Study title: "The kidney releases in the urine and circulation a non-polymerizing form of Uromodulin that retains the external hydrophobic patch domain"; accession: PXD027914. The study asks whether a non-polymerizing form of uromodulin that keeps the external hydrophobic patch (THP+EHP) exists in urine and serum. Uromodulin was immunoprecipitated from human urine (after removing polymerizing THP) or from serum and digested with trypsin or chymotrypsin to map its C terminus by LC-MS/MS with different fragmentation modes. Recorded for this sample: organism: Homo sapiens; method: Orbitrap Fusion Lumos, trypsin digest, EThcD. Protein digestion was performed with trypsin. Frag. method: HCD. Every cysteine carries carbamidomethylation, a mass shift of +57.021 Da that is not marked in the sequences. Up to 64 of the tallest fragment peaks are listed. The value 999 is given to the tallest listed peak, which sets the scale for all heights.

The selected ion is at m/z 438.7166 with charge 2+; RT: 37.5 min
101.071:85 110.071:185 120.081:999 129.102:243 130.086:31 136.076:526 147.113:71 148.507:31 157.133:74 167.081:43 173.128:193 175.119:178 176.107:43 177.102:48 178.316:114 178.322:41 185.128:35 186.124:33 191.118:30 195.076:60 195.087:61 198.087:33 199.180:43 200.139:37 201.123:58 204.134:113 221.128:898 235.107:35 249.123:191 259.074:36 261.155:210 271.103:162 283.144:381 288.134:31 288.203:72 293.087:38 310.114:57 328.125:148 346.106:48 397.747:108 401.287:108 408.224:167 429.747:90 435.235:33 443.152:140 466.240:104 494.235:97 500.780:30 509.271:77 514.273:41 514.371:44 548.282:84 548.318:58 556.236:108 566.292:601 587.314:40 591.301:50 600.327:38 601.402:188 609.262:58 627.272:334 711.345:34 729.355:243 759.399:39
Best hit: FYGTFGGK
Certainty: very high, 99%
Elemental formula: C43H57N9O11
Theoretical neutral mass: 875.4178 Da
Backbone bonds with an ion: 7 of 7
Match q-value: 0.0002
Observed mass: 875.419 Da
Order not fixed by the main ion series: none
Annotated peaks:
  147.113 y1
  204.134 y2
  261.155 y3
  408.224 y4
  509.271 y5
  566.292 y6
  729.355 y7
  129.102 y1-H2O
  130.086 y1-NH3
  186.124 y2-H2O
  548.282 y6-H2O
  711.345 y7-H2O
  283.144 a2
  221.128 int TF-CO
  249.123 int TF
  120.081 immonium F
  136.076 immonium Y